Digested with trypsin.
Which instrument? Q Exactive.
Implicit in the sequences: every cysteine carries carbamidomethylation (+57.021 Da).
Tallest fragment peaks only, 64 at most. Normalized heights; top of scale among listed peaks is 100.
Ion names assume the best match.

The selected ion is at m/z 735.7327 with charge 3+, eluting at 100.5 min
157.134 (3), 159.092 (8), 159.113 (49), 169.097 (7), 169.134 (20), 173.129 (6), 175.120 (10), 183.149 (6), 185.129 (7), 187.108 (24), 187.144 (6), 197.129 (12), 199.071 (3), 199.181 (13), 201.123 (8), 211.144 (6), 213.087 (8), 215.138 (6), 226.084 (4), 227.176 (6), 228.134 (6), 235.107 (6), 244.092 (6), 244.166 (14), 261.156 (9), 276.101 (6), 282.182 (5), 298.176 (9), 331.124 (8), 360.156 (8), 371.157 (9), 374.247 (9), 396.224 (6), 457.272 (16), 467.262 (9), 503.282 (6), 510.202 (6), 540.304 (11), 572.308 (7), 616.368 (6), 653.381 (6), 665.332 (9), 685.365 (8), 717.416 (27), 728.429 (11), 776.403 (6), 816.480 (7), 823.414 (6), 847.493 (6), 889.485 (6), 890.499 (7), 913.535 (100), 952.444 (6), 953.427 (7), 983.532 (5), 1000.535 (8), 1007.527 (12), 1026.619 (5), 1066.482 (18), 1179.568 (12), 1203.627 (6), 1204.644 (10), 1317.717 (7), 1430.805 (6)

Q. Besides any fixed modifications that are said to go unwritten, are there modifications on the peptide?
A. Yes: oxidation on M3.

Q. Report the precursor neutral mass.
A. Neutral mass: 2204.176 Da; formula: (m/z − 1.00728) × 3.

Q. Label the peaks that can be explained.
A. 261.156 y3 +GGK, 503.282 y5 +EL, 616.368 y6 +L, 717.416 y7 +T, 816.480 y8 +V, 913.535 y9 +P, 457.272 y9++, 1026.619 y10 +I, 227.176 b2 +LI, 665.332 b5 +M[Oxidation]QY, 952.444 b8 +ASE, 1066.482 b9 +N, 1179.568 b10 +L, 187.108 y2-NH3, 199.181 a2, 169.134 internal-PV-CO, 173.129 internal-VT-CO, 183.149 internal-IP-CO, 187.144 internal-TL-CO, 197.129 internal-PV, 201.123 internal-VT, 211.144 internal-IP, 215.138 internal-TL, 226.084 internal-EN-H2O, 228.134 internal-NL, 235.107 internal-YA, 244.092 internal-EN, 276.101 internal-M[Oxidation]Q, 298.176 internal-PVT, 331.124 internal-SEN, 510.202 internal-M[Oxidation]QYA, 540.304 internal-PVTLE

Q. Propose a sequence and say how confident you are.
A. LIM[Oxidation]QYASENLIPVTLELGGK
Probability: 99%

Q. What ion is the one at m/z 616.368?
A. m/z 616.368 is labelled y6, which refers to the last 6 residues (LELGGK), charge 1+.

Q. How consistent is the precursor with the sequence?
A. theoretical_mz=735.7327; error=0.0 ppm.

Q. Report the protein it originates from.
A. Aldehyde dehydrogenase family protein (MXAN_5040, Q1D2C8), residues 247 to 266.